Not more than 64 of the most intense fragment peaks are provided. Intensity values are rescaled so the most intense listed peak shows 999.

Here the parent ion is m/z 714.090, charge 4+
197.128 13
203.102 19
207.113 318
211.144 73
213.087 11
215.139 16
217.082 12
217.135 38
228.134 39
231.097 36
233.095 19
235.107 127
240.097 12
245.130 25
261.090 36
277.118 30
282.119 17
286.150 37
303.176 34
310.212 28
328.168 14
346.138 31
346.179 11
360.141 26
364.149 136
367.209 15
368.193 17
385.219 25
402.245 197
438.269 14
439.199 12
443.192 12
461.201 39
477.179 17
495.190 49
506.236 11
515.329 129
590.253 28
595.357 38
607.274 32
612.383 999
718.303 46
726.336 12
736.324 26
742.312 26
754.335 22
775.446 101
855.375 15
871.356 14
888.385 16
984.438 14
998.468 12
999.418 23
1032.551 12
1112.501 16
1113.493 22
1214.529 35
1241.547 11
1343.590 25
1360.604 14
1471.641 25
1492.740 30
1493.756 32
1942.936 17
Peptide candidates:
1) SFEMITEELGSHPFTDEQYPIVQR (confidence 90%)
Mods: none | Formula: C127H189N31O42S | Cleavages seen: 10 of 23 | Protein match: Precorrin-8X methylmutase family protein (BG04_5072, A0A0B6AFR6) | Organism: Priestia megaterium
What each peak is: 303.18 (y2), 402.25 (y3), 515.33 (y4), 612.38 (y5), 775.45 (y6), 1032.55 (y8), 1492.74 (y12), 235.11 (b2), 364.15 (b3), 495.19 (b4), 286.15 (y2-NH3), 385.22 (y3-NH3), 595.36 (y5-NH3), 346.14 (b3-H2O), 477.18 (b4-H2O), 1343.59 (b12-H2O), 207.11 (a2), 197.13 (int. IT-H2O), 203.10 (int. TE-CO), 211.14 (int. PI), 213.09 (int. TE-H2O), 215.14 (int. IT), 217.08 (int. TD), 217.14 (int. MI-CO), 228.13 (int. VQ), 231.10 (int. TE), 233.10 (int. EM-CO), 245.13 (int. MI), 261.09 (int. EM), 277.12 (int. FE), 282.12 (int. GSH), 310.21 (int. PIV), 328.17 (int. MIT-H2O), 346.18 (int. MIT), 360.14 (int. TEE), 438.27 (int. PIVQ), 461.20 (int. PFTD), 718.30 (int. PFTDEQ), 1493.76 (y12 isotope)

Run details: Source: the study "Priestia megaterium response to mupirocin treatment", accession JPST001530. Sample source (organism): Priestia megaterium NBRC 15308 = ATCC 14581. Conditions of this sample: strain: NBRC 15308 (ATCC 14581). Protease used: trypsin. Which instrument? Q Exactive.